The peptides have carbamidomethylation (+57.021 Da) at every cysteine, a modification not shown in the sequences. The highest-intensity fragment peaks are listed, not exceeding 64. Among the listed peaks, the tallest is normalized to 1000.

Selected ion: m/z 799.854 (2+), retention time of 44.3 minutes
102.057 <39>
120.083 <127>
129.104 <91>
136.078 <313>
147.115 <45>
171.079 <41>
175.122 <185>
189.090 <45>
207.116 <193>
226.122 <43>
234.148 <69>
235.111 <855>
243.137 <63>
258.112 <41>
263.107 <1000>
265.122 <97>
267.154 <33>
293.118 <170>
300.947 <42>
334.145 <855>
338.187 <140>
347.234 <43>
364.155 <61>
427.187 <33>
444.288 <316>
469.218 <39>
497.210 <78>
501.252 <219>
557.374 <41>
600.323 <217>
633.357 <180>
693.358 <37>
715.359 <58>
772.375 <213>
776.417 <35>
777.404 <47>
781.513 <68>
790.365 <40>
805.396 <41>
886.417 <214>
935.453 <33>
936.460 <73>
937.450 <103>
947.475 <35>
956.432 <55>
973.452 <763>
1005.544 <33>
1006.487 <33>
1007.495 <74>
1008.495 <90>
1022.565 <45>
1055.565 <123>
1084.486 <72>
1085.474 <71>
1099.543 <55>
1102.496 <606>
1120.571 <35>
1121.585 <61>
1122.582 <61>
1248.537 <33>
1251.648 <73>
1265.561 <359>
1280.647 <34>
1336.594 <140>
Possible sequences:
1) DFAYESNGDVYYR (99%)
Modified residues: none
Molecular formula: C72H95N17O25
Matched intensity: 73%
Protein match: Cysteine--tRNA ligase (cysS, A0A1D2LV38)
Organism: Brochothrix thermosphacta
Peak annotations: 263.107 (b2), 235.111 (a2), 334.145 (b3), 973.452 (y8), 1102.496 (y9), 1265.561 (y10), 136.078 (Imm-Y), 501.252 (y3), 600.323 (y4), 886.417 (y7), 772.375 (y6), 175.122 (y1), 293.118 (YE internal), 338.187 (y2), 1336.594 (y11), 120.083 (Imm-F), 265.122 (YE-CO internal), 497.210 (b4), 1084.486 (y9-H2O), 1085.474 (y9-NH3), 364.155 (AYE internal), 956.432 (y8-NH3), 102.057 (Imm-E), 469.218 (a4), 1248.537 (y10-NH3)

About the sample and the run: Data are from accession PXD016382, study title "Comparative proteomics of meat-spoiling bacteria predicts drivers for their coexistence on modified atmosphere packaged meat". Sample details: material: bacterial cells; medium: meat simulation medium; time: exponential growth phase. Protein cleavage by trypsin. Data were collected with HCD fragmentation on Q Exactive HF-X.